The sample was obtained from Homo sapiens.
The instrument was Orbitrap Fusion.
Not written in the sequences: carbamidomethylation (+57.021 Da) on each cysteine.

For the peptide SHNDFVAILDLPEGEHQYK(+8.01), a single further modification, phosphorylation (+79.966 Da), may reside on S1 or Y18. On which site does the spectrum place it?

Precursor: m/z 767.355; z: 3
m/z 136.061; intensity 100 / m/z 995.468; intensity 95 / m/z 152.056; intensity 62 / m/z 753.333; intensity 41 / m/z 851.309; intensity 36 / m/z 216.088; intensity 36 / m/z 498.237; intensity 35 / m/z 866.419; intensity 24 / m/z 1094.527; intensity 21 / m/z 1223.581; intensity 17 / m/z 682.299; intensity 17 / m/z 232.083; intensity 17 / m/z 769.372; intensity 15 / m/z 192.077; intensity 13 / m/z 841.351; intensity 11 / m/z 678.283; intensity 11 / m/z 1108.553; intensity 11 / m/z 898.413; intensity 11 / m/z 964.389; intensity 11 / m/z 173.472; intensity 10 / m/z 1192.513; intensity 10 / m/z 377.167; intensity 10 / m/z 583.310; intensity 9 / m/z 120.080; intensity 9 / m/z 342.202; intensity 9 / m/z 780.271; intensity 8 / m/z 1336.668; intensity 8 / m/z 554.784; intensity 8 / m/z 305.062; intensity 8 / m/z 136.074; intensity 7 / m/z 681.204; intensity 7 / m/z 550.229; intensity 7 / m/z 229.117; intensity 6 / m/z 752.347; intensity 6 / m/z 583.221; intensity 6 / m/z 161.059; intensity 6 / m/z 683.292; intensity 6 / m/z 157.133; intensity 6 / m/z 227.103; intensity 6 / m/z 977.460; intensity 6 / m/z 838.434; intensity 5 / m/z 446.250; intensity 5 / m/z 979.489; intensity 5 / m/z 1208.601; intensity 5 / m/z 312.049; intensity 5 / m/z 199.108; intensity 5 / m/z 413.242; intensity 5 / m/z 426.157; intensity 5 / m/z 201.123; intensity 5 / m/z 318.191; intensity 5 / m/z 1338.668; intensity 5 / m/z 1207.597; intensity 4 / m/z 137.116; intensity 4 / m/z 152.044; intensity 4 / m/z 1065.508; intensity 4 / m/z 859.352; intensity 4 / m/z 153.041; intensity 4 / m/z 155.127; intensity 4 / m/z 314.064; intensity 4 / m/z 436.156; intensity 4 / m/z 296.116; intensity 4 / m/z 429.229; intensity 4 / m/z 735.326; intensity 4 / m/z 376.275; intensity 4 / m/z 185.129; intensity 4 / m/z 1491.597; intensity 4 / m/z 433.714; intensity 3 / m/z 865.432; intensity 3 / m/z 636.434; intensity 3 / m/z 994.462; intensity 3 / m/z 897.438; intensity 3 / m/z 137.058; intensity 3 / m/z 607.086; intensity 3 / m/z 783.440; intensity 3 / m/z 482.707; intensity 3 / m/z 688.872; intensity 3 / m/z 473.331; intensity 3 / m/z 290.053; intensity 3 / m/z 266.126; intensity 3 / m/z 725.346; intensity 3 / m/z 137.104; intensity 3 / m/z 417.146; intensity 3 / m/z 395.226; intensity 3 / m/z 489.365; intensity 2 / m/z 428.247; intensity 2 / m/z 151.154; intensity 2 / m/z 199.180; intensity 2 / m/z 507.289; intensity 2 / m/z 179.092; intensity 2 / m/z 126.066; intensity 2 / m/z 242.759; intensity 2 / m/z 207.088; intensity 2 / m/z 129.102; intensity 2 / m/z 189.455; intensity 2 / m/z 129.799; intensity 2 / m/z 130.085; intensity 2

The site is S1, and the peptide is written S(+79.97)HNDFVAILDLPEGEHQYK(+8.01). The assignment to S1 agrees with y8²⁺ at 498.237, b7 at 851.309 and y8 at 995.468, while the assignment to Y18 does not.

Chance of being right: 0.99
Marked peaks: imm(F) (120.080), imm(Y) (136.074), y1-H2O (137.116), y1 (155.127), internal AI-CO (157.133), internal AI (185.129), internal PE-CO (199.108), internal LD-CO (201.123), b2-H3PO4 (207.088), internal PE (227.103), internal LD (229.117), internal HQ (266.126), b2 (305.062), y2 (318.191), internal ILD (342.202), b7-H3PO4²⁺ (377.167), internal AILD (413.242), b7-H2O²⁺ (417.146), b7²⁺ (426.157), y3-NH3 (429.229), b8-H3PO4²⁺ (433.714), b4-H3PO4 (436.156), y3 (446.250), b8²⁺ (482.707), y8²⁺ (498.237), internal PEGEH (550.229), y9²⁺ (554.784), b5-H3PO4 (583.221), y4 (583.310), internal PEGEHQ (678.283), b5 (681.204), b6-H3PO4 (682.299), b6-H3PO4+i (683.292), y6-NH3 (752.347), b7-H3PO4 (753.333), y6 (769.372), b6 (780.271), b7 (851.309), b8-H3PO4 (866.419), y7 (898.413), b8 (964.389), y8-H2O (977.460), b9-H3PO4 (979.489), y8 (995.468), b10-H3PO4 (1094.527), y9 (1108.553), b10 (1192.513), b11-H3PO4 (1207.597), b11-H3PO4+i (1208.601), y10 (1223.581), y11 (1336.668)